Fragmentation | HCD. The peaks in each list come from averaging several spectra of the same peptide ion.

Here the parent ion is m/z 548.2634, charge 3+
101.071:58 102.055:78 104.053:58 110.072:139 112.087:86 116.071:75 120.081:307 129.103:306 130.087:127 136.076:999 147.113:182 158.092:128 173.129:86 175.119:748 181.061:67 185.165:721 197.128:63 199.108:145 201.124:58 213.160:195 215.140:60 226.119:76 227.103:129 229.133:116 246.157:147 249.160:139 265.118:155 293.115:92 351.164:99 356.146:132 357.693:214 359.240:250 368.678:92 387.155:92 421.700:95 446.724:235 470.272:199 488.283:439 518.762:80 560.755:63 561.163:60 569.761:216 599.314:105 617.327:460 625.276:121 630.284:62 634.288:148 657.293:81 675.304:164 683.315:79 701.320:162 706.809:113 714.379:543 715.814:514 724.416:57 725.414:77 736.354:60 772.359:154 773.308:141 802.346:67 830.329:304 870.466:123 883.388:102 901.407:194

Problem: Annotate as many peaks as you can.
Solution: 175.12 is y1 +R, 246.16 is y2 +A, 359.24 is y3 +L, 488.28 is y4 +E, 617.33 is y5 +E, 714.38 is y6 +P, 357.69 is y6 2+, 870.47 is y8 +GV, 569.76 is y10 2+ +MD(+21.98), 634.29 is y11 2+ +E, 715.81 is y12 2+ +Y, 772.36 is y13 2+ +L, 213.16 is b2 +VL, 773.31 is b6, 830.33 is b7 +G, 158.09 is y1-NH3, 229.13 is y2-NH3, 470.27 is y4-H2O, 599.31 is y5-H2O, 560.76 is y10-H2O 2+, 625.28 is y11-H2O 2+, 706.81 is y12-H2O 2+, 185.17 is a2, 802.35 is a7, 197.13 is int. VP, 199.11 is int. PE-CO, 227.10 is int. PE, 265.12 is int. YE-CO, 293.12 is int. YE, 356.15 is int. PEE, 561.16 is int. YEMD(+21.98), 102.06 is Imm-E, 104.05 is Imm-M, 112.09 is Imm-R-NH3, 136.08 is Imm-Y

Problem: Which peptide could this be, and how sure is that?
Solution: VLYEMDGVPEELAR, carrying a sodium ion in place of a proton (+21.982 Da) at an undetermined site, 0.99

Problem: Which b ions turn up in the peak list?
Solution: b2, b6 and b7.

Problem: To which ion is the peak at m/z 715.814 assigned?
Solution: m/z: 715.814 | Ion: y12 2+ | Description: the last 12 residues (YEMDGVPEELAR), charge 2+

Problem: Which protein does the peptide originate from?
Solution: Large ribosomal subunit protein uL16 (rplP, P0ADY7), residues 101 to 114.